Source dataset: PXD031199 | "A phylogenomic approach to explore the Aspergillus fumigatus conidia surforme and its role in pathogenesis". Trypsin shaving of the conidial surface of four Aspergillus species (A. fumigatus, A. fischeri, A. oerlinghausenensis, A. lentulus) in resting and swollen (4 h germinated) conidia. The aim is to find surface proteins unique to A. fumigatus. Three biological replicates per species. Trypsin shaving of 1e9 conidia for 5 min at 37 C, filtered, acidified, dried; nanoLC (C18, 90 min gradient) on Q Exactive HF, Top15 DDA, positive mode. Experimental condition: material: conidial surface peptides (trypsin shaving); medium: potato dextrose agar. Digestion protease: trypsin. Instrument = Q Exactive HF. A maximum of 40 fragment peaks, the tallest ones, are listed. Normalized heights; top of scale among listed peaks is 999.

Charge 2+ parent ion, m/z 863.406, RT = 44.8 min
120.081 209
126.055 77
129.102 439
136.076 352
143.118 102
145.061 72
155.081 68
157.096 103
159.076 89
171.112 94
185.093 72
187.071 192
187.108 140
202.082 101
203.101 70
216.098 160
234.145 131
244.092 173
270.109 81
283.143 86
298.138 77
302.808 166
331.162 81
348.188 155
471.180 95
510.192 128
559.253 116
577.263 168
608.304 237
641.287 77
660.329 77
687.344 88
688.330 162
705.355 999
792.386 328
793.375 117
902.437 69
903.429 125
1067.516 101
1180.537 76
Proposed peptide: SGGEGTGLFQSPPYNSK (confidence 0.99)
PTMs: none; Elemental formula: C75H112N20O27; Calculated monoisotopic mass: 1724.8006 Da; Bond coverage: 8 of 16; Peptide ends: one end was not made by the enzyme
Explained peaks: immonium F = 120.081; y1-H2O = 129.102; immonium Y = 136.076; int(GL-CO) = 143.118; b2 = 145.061; int(SP-CO) = 157.096; int(GT) = 159.076; int(GL) = 171.112; int(SP) = 185.093; int(GE) = 187.071; b3 = 202.082; int(QS) = 216.098; y2 = 234.145; int(GGE) = 244.092; y3-NH3 = 331.162; y3 = 348.188; b6-H2O = 471.180; int(PPYNS) = 559.253; y5 = 608.304; b8-H2O = 641.287; y6-H2O = 687.344; y6-NH3 = 688.330; y6 = 705.355; y7 = 792.386; y8-H2O = 902.437; y9 = 1067.516